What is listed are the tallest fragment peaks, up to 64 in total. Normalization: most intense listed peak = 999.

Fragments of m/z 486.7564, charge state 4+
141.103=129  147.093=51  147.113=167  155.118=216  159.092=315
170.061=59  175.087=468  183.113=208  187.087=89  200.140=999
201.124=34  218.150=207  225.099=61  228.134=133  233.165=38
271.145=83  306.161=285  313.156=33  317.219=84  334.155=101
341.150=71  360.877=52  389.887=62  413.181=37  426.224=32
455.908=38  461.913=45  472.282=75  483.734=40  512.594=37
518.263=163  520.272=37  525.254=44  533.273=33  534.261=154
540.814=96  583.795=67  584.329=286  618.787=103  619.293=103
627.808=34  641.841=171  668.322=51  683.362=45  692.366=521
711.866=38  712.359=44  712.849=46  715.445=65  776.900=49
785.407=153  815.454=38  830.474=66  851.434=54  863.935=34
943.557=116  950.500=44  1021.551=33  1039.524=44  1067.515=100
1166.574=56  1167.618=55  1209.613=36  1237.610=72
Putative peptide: NIFWTDSHLDRIEVAK
P(correct): 99%
Also possible: none in contention
Modified residues: none | Error: +3.3 ppm | Matched intensity: 57% | Bond coverage: 12 of 15 | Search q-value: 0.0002 | Neutral mass: 1942.996 Da | Order not fixed by the main ion series: N1-I2, R11-E13
Explained peaks:
141.103=129 [none]  147.093=51 [none]  147.113=167 [y1+]  155.118=216 [none]  159.092=315 [Imm-W]
170.061=59 [none]  175.087=468 [none]  183.113=208 [none]  187.087=89 [none]  200.140=999 [a2+]
201.124=34 [y2-NH3+]  218.150=207 [y2+]  225.099=61 [int SH]  228.134=133 [b2+]  233.165=38 [none]
271.145=83 [none]  306.161=285 [int FW-CO]  313.156=33 [none]  317.219=84 [y3+]  334.155=101 [int FW]
341.150=71 [none]  360.877=52 [y9+++]  389.887=62 [y10+++]  413.181=37 [none]  426.224=32 [none]
455.908=38 [none]  461.913=45 [y12+++]  472.282=75 [y8++]  483.734=40 [none]  512.594=37 [none]
518.263=163 [none]  520.272=37 [none]  525.254=44 [none]  533.273=33 [none]  534.261=154 [none]
540.814=96 [y9++]  583.795=67 [none]  584.329=286 [y10++]  618.787=103 [none]  619.293=103 [none]
627.808=34 [none]  641.841=171 [y11++]  668.322=51 [none]  683.362=45 [y12-H2O++]  692.366=521 [y12++]
711.866=38 [none]  712.359=44 [none]  712.849=46 [none]  715.445=65 [y6+]  776.900=49 [none]
785.407=153 [y13++]  815.454=38 [none]  830.474=66 [y7+]  851.434=54 [none]  863.935=34 [b14++]
943.557=116 [y8+]  950.500=44 [none]  1021.551=33 [none]  1039.524=44 [none]  1067.515=100 [none]
1166.574=56 [none]  1167.618=55 [none]  1209.613=36 [none]  1237.610=72 [none]

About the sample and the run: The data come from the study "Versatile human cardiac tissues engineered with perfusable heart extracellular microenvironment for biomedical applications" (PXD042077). The sample was obtained from Sus scrofa domesticus. Recorded for this sample: material: decellularized heart extracellular matrix hydrogel. The protease here was trypsin. Acquisition: HCD on Q Exactive HF.